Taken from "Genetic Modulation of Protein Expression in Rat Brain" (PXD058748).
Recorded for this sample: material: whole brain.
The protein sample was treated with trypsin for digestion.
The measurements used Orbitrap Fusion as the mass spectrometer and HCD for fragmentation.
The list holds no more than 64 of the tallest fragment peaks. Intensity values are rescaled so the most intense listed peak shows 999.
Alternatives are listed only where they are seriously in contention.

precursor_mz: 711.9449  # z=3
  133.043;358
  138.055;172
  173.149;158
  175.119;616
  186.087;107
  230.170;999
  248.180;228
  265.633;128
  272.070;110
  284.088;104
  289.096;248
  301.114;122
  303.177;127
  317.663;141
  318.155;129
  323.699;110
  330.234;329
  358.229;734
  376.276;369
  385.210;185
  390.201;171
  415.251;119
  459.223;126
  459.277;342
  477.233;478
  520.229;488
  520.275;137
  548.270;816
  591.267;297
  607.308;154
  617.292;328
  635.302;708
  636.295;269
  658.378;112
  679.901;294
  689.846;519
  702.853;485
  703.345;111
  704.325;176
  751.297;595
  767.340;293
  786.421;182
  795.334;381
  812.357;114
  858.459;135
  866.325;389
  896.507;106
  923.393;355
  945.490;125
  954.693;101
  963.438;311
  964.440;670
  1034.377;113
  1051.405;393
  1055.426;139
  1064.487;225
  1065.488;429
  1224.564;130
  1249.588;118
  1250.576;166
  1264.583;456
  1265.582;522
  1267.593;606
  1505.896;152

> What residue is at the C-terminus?
R, that is, arginine.

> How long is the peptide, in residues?
Residue count: 16.

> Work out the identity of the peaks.
- 175.119: y(1) +R
- 303.177: y(2) +Q
- 520.229: y(4) +GC[+57.0215]
- 591.267: y(5) +A
- 751.297: y(6) +C[+57.0215]
- 866.325: y(7) +D
- 1051.405: y(9) +GQ
- 390.201: b(1) +[+229.1629]-C[+57.0215]
- 477.233: b(2) +S
- 548.270: b(3) +A
- 635.302: b(4) +S
- 795.334: b(5) +C[+57.0215]
- 923.393: b(6) +Q
- 1034.377: y(9)-NH3
- 459.223: b(2)-H2O
- 617.292: b(4)-H2O
- 520.275: a(3)
- 607.308: a(4)
- 767.340: a(5)
- 289.096: int C[+57.0215]AG
- 301.114: int GQD
- 133.043: imm(C(cam))
- 230.170: cleaved tag

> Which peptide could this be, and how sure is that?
{"[+229.1629]-C[+57.0215]SASC[+57.0215]QC[+57.0215]GQDC[+57.0215]AGC[+57.0215]QR": "almost certain"}

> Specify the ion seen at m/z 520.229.
m/z 520.229 corresponds to y(4), i.e. the last 4 residues (GCQR), charge 1+.